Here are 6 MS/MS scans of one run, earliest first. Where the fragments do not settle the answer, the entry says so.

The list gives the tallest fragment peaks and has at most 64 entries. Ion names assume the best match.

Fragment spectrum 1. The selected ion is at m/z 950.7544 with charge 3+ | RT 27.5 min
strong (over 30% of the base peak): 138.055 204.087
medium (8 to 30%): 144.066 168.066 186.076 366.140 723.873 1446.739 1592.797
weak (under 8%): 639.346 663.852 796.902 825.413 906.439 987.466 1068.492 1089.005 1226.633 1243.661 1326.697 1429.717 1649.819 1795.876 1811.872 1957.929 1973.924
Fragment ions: no ion series assigned
Putative peptide: unassigned

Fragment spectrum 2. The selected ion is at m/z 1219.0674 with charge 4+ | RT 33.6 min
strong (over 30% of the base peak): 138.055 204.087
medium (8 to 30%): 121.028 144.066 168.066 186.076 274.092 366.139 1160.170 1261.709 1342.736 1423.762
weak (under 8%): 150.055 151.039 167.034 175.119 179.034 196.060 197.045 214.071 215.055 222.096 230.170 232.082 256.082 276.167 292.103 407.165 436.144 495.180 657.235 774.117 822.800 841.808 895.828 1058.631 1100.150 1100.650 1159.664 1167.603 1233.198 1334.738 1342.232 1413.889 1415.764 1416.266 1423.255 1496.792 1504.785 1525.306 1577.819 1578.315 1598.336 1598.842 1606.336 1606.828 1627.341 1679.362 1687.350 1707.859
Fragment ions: 175.12 y1, 276.17 y2, 1413.89 b4, 138.06 oxonium HexNAc fragment, 144.07 oxonium HexNAc fragment, 168.07 oxonium HexNAc-2H2O, 186.08 oxonium HexNAc-H2O, 204.09 oxonium HexNAc, 274.09 oxonium NeuAc-H2O, 292.10 oxonium NeuAc, 366.14 oxonium HexHexNAc, 657.24 oxonium HexHexNAcNeuAc, 1058.63 Y0²⁺, 1160.17 Y1²⁺, 1233.20 Y1+Fuc²⁺, 1261.71 Y2²⁺, 1334.74 Y2+Fuc²⁺, 1342.74 Y3²⁺, 1423.76 Y4²⁺, 1504.79 Y5²⁺
Putative peptide: [+304.2071]-K[+304.2071]K[+304.2071]EDALN[+2756.9891]ETR 90%
Matched intensity: 78% | Bonds covered: 3 of 9 | Stretches of unproven order: K1-D4, A5-E8

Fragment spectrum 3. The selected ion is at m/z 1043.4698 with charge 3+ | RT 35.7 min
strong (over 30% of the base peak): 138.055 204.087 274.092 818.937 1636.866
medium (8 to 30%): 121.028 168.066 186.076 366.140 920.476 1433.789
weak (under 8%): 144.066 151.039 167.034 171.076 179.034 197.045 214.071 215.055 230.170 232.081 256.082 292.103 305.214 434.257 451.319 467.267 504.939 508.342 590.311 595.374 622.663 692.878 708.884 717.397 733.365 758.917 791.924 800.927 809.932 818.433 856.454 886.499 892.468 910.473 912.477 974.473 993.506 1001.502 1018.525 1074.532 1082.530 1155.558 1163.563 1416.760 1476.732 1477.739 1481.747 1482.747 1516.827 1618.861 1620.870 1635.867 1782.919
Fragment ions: 451.32 y1, 508.34 y2, 595.37 y3, 886.50 y6, 434.26 b1, 138.06 oxonium HexNAc fragment, 144.07 oxonium HexNAc fragment, 168.07 oxonium HexNAc-2H2O, 186.08 oxonium HexNAc-H2O, 204.09 oxonium HexNAc, 274.09 oxonium NeuAc-H2O, 292.10 oxonium NeuAc, 366.14 oxonium HexHexNAc, 717.40 Y0²⁺, 818.94 Y1²⁺, 920.48 Y2²⁺, 993.51 Y2+Fuc²⁺, 1001.50 Y3²⁺, 1082.53 Y4²⁺, 1163.56 Y5²⁺, 1433.79 Y0, 1636.87 Y1, 1782.92 Y1+Fuc, 305.21 intact tag
Putative peptide: [+304.2071]-EN[+1694.6027]GSFSGK[+304.2071] 90%
Matched intensity: 76% | Bonds covered: 5 of 7 | Stretches of unproven order: G3-F5

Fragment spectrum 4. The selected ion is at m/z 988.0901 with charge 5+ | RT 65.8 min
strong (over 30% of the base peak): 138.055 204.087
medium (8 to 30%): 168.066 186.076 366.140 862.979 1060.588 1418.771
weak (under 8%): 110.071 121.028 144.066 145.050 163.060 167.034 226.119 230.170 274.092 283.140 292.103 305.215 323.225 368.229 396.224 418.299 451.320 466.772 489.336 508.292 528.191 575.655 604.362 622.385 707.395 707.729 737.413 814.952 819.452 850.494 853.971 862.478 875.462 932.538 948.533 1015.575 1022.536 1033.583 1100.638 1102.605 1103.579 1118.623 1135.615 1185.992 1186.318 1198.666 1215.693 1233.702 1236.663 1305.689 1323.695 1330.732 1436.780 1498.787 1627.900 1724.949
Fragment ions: no ion series assigned
Putative peptide: unassigned

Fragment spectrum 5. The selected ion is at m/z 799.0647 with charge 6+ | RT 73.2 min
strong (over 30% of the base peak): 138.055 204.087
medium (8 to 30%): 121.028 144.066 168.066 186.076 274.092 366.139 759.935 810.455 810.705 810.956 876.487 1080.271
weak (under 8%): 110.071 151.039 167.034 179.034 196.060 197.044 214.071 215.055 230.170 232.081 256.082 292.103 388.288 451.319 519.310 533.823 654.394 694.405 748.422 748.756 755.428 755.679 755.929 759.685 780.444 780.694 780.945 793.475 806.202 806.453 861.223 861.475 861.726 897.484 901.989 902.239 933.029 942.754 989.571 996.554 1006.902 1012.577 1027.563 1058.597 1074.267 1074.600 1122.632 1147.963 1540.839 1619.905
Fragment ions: 451.32 y1, 694.41 y3, 793.48 y4, 1058.60 y6, 519.31 b2, 533.82 b4²⁺, 654.39 b6²⁺, 876.49 b10²⁺, 933.03 b11²⁺, 989.57 b12²⁺, 748.42 b14³⁺, 1619.91 b9-NH3, 810.46 b9-NH3²⁺, 138.06 oxonium HexNAc fragment, 144.07 oxonium HexNAc fragment, 168.07 oxonium HexNAc-2H2O, 186.08 oxonium HexNAc-H2O, 204.09 oxonium HexNAc, 274.09 oxonium NeuAc-H2O, 292.10 oxonium NeuAc, 366.14 oxonium HexHexNAc, 759.69 Y0⁴⁺, 861.22 Y2⁴⁺, 1012.58 Y0³⁺, 1080.27 Y1³⁺, 1147.96 Y2³⁺, 110.07 imm H, 748.76 b14³⁺ 13C, 759.94 Y0⁴⁺ 13C, 810.96 b9-NH3²⁺ 13C, 861.48 Y2⁴⁺ 13C, 861.73 Y2⁴⁺ 13C2
Putative peptide: [+304.2071]-VDK[+304.2071]DLQSLEDILHQVEN[+1751.6242]K[+304.2071] at M+2 90%
Matched intensity: 77% | Bonds covered: 9 of 17 | Stretches of unproven order: V1-D2, K3-D4, L5-Q6, S7-D10, H13-Q14, E16-N17

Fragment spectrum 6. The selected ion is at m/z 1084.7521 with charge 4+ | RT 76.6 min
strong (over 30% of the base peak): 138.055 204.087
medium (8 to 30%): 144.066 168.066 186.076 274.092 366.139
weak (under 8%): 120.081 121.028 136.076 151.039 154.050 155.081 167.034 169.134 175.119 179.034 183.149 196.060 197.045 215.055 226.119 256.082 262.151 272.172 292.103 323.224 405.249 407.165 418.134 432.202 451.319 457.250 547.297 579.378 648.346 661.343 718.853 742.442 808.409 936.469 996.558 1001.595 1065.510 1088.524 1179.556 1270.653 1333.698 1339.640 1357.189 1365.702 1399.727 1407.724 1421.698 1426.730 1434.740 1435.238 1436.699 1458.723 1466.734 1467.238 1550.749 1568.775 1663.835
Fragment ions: no ion series assigned
Putative peptide: unidentified

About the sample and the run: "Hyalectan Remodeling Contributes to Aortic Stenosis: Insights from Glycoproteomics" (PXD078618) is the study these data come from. The biological material was derived from Homo sapiens. Sample details: material: aortic valve leaflet; extract: guanidine HCl extract, glycopeptide enriched (HILIC-Z); multiplexed groups: control valve, noncalcified and calcified regions of diseased valve, pooled reference. Proteolysis: trypsin. MS2 spectra: HCD, acquired on Orbitrap Ascend.